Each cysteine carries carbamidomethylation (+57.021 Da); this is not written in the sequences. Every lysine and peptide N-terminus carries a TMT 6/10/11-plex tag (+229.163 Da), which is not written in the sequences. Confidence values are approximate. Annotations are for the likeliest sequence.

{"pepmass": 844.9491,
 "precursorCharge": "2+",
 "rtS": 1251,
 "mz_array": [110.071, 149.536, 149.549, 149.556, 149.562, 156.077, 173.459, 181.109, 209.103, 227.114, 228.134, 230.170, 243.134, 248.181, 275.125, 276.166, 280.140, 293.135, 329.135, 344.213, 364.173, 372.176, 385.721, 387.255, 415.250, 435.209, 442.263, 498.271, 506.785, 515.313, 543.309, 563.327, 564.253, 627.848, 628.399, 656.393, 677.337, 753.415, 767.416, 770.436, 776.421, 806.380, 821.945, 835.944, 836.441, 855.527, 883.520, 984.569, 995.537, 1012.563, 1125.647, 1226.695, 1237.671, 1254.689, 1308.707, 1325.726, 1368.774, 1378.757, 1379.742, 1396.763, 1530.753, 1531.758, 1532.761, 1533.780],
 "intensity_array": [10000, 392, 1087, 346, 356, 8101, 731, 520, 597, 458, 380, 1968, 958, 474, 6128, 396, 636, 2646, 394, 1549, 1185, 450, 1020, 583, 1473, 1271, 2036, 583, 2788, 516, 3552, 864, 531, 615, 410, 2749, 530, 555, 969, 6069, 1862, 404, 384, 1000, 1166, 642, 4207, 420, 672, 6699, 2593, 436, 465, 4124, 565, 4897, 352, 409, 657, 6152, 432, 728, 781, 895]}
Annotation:
156.077: y1 +H
293.135: y2 +H
364.173: y3 +A
435.209: y4 +A
564.253: y5 +E
677.337: y6 +L
806.380: y7 +E
344.213: b1 +N
415.250: b2 +A
543.309: b3 +Q
656.393: b4 +L
770.436: b5 +N
883.520: b6 +I
1012.563: b7 +E
1125.647: b8 +L
1254.689: b9 +E
1325.726: b10 +A
1396.763: b11 +A
767.416: b12++ +H
275.125: y2-H2O
753.415: b5-NH3
995.537: b7-NH3
1237.671: b9-NH3
1308.707: b10-NH3
1378.757: b11-H2O
1379.742: b11-NH3
387.255: a2
515.313: a3
628.399: a4
855.527: a6
984.569: a7
1226.695: a9
1368.774: a11
835.944: precursor-H2O++
836.441: precursor-NH3++
181.109: int(AH-CO)
209.103: int(AH)
228.134: int(LN)
243.134: int(IE)
280.140: int(AAH)
372.176: int(ELE)
110.071: H immonium
230.170: intact tag
Peptide candidates:
- NAQLNIELEAAHH, high
Elemental formula: C70[13C]4H118N21[15N]O23 | Monoisotopic mass: 1687.8845 Da | Mass error: -0.5 ppm | Neutral mass: 1687.884 Da

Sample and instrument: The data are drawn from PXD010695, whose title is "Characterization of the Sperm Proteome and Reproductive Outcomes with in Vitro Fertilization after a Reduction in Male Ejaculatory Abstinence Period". Sample origin: Homo sapiens. Experimental condition: material: sperm from semen; clinical group: normal. Digest: trypsin. Acquired on Orbitrap Fusion with HCD.